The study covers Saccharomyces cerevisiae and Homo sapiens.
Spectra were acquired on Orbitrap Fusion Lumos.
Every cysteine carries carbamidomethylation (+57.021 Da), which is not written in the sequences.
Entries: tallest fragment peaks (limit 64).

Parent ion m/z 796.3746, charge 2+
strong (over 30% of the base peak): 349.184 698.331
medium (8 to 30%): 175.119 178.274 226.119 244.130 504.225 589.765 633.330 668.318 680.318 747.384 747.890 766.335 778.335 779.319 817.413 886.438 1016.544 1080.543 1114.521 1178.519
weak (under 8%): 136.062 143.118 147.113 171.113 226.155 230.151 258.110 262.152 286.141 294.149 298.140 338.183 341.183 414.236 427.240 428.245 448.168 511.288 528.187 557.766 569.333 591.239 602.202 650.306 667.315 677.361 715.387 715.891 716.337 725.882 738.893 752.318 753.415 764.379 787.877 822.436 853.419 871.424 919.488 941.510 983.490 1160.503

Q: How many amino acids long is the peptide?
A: 14 residues long.

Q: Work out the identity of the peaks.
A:
| m/z | ion |
|---|---|
| 147.113 | y1+ +K |
| 294.149 | y2+ +M[+15.9949] |
| 633.330 | y5+ +PIE |
| 817.413 | y7+ +PS |
| 1178.519 | y10+ +PPS[+79.9663] |
| 589.765 | y10++ |
| 171.113 | b2+ +AV |
| 286.141 | b3+ +D |
| 414.236 | b4+ +K |
| 511.288 | b5+ +P |
| 230.151 | y2-CH4SO+ |
| 569.333 | y5-CH4SO+ |
| 753.415 | y7-CH4SO+ |
| 886.438 | y8-H3PO4+ |
| 983.490 | y9-H3PO4+ |
| 1080.543 | y10-H3PO4+ |
| 1114.521 | y10-CH4SO+ |
| 1160.503 | y10-H2O+ |
| 557.766 | y10-CH4SO++ |
| 677.361 | b7-H3PO4+ |
| 143.118 | a2+ |
| 747.384 | prec-H3PO4++ |
| 764.379 | prec-CH4SO++ |
| 341.183 | internal DKP |
| 747.890 | prec-H3PO4++ 13C |

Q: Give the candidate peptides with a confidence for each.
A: AVDKPPS[+79.9663]PSPIEM[+15.9949]K [95%]

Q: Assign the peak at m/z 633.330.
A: The signal at m/z 633.330 is annotated y5+: the last 5 residues (PIEMK), charge 1+.

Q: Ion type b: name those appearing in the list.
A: b2, b3, b4 and b5.

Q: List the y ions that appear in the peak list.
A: y1, y2, y5, y7 and y10.

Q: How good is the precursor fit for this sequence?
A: By calculation the m/z is 796.3755, which means an error of -1.1 ppm.